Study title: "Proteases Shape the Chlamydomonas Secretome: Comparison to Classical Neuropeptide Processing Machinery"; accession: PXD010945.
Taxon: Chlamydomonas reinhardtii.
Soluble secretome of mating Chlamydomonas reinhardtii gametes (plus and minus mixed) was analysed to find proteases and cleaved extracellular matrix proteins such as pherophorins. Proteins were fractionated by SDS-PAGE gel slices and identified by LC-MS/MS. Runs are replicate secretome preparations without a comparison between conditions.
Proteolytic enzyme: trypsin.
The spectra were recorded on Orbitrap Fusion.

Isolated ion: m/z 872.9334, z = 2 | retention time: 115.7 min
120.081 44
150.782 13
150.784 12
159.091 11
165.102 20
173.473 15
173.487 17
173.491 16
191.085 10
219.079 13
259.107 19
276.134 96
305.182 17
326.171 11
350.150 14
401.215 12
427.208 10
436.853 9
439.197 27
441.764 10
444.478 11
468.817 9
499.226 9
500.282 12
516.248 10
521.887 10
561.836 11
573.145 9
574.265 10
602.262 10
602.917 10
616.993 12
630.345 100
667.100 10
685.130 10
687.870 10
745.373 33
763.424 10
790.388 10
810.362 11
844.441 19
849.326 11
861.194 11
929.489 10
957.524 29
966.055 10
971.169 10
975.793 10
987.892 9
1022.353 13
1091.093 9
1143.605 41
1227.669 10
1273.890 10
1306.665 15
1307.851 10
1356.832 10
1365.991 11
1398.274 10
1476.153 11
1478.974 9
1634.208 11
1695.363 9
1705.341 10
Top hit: FQYYWLVDPLDGTK [secure]
Modifications: none; Chemical formula: C85H117N17O23; Theoretical neutral mass: 1743.8508 Da; Bond coverage: 8 of 13; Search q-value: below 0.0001; Protein match: 3'(2'),5'-bisphosphate nucleotidase 1 (CHLRE_08g376100v5, A0A2K3DHQ7); Protein's organism: Chlamydomonas reinhardtii; Measured neutral mass: 1743.852 Da
Peak assignments:
mz,ion
630.345,y6+
276.134,b2+
120.081,Imm-F
1143.605,y10+
745.373,y7+
957.524,y9+
439.197,b3+
844.441,y8+
259.107,b2-NH3+
305.182,y3+
1306.665,y11+
350.150,YW internal
159.091,Imm-W
326.171,DPL internal
574.265,a4+
790.388,y13-H2O++
602.262,b4+